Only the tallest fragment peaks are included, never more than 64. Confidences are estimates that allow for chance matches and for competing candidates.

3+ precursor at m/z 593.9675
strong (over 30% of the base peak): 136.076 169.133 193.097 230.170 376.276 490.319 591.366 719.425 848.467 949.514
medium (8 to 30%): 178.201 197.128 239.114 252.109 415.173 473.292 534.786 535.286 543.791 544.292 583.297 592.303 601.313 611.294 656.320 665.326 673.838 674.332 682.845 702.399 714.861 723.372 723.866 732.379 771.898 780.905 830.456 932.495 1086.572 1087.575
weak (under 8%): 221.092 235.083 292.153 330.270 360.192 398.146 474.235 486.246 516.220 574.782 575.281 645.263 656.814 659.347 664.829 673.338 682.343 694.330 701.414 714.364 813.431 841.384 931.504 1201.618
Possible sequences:
1) GYPVYNHTEQTNK(+229.16) (prob. 99%)
Modified residues: a TMT 6/10/11-plex tag on K13; Formula: C76[13C]4H119N20[15N]O25; Monoisotopic mass: 1778.8791 Da; Share of listed intensity explained: 76%; Bond coverage: 9 of 12; Organism: Mus musculus; Precursor neutral mass: 1778.881 Da; Residues whose order the peaks leave open: G1-Y2, P3-V4, Y5-N6
Marked peaks: a2 (193.097), imm(Y) (136.076), internal PV-CO (169.133), y3 (591.366), y2 (490.319), y6 (949.514), y5 (848.467), tag ion (230.170), y1 (376.276), y4 (719.425), internal PV (197.128), y7 2+ iso1 (544.292), y4-NH3 (702.399), y7-H2O 2+ iso1 (535.286), y7 2+ (543.791), y7-H2O 2+ (534.786), internal NH (252.109), y7 iso1 (1087.575), internal YNH (415.173), y6-NH3 (932.495), y5-H2O (830.456), internal HT (239.114), internal PVYNH (611.294), y7 (1086.572), y8-NH3 2+ (592.303), y11-NH3 2+ (771.898), y2-NH3 (473.292), y6-H2O (931.504), internal PVYN (474.235), b2 (221.092), internal YNHT (516.220), y9 2+ (682.343), y9-H2O 2+ (673.338), internal YPV (360.192), y4-H2O (701.414)

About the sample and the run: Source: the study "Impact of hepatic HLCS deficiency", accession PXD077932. The specimen is from Mus musculus. Experimental condition: run type: fraction series; material: liver; genotype: Hlcs floxed; time: 24 h fasted; tmt mix: eGFP-injected control and iCre-injected Hlcs liver knockout; fraction: 11. Proteins were proteolysed with trypsin. The spectra come from Orbitrap Fusion Lumos, and fragmentation was by HCD.